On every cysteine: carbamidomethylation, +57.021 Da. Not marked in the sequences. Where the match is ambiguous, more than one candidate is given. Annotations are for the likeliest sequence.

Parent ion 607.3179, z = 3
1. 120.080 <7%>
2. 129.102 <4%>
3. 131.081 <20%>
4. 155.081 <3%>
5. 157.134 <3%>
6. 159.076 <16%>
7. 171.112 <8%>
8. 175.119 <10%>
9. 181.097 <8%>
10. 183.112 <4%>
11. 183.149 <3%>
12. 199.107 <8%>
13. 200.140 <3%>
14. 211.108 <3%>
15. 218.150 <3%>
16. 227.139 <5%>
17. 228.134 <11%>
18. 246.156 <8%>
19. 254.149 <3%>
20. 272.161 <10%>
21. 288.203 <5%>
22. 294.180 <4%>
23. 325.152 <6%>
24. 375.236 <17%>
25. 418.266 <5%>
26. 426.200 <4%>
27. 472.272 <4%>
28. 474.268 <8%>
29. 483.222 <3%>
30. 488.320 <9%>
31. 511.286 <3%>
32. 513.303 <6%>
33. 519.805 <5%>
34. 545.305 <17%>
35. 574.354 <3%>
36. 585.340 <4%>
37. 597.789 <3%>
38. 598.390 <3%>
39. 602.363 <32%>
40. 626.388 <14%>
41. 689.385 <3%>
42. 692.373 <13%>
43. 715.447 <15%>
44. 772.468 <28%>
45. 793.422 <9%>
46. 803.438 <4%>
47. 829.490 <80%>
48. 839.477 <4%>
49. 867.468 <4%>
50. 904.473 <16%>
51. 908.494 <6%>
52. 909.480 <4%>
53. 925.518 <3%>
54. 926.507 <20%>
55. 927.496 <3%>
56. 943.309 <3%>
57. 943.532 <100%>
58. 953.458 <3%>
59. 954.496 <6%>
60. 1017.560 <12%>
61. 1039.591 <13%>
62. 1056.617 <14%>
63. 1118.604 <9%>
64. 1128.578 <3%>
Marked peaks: 120.080 immonium F, 175.119 y1, 199.107 b4-NH3++, 246.156 y2, 474.268 y4, 513.303 b5, 545.305 y5, 597.789 y11++, 598.390 a6, 626.388 b6, 692.373 y6, 793.422 y7, 953.458 y8, 1128.578 b11
Plausible peptides:
- KGDIVLPGSCTFAVEAR 0.99
Theoretical neutral mass: 1818.9298 Da; Matched intensity: 17%; Protein: Probable hydratase (hsaE, I6XHH5); Protein positions: 225-241; Species: Mycobacterium tuberculosis; Measured neutral mass: 1818.932 Da; Residues whose order the peaks leave open: K1-V5, P7-S9, V14-E15
Probable second peptide in the scan: SALNGGLNLSIR/2 at m/z 607.85, with 159.076 b2, 272.161 b3, 288.203 y2, 375.236 y3, 488.320 y4, 602.363 y5, 715.447 y6, 772.468 y7, 829.490 y8, 927.496 b10, 943.532 y9, 1056.617 y10

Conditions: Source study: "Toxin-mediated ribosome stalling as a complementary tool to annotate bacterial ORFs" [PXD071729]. Species of origin: Mycobacterium tuberculosis H37Rv. Protease: trypsin. Spectra from Orbitrap Eclipse.